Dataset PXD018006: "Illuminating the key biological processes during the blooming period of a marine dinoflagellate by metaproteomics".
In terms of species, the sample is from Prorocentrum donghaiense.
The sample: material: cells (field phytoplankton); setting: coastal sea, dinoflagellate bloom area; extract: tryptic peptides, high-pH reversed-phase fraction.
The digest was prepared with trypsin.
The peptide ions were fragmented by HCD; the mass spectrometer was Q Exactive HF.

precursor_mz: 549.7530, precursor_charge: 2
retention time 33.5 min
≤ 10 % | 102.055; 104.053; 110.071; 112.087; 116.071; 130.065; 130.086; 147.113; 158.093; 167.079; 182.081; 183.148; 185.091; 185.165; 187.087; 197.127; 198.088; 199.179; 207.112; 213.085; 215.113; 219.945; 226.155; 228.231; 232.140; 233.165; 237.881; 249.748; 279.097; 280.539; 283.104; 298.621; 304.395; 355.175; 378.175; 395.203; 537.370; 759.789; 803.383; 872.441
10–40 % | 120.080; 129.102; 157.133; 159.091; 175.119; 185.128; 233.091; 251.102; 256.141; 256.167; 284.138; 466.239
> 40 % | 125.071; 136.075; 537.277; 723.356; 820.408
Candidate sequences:
* YDPWAAYGR [near certain]
PTMs: none
Theoretical neutral mass: 1097.4930 Da
Measured neutral mass: 1097.491 Da
Residues whose order the peaks leave open: Y1-D2
Explained peaks:
* 537.277 = y5
* 136.075 = immonium Y
* 723.356 = y6
* 820.408 = y7
* 284.138 = int PW
* 466.239 = y4
* 159.091 = immonium W
* 251.102 = a2
* 175.119 = y1
* 395.203 = y3
* 279.097 = b2
* 355.175 = int PWA
* 158.093 = y1-NH3
* 803.383 = y7-NH3
* 378.175 = y3-NH3
* 112.087 = immonium R-NH3
* 232.140 = y2
* 185.091 = int DP-CO
* 215.113 = y2-NH3
* 213.085 = int DP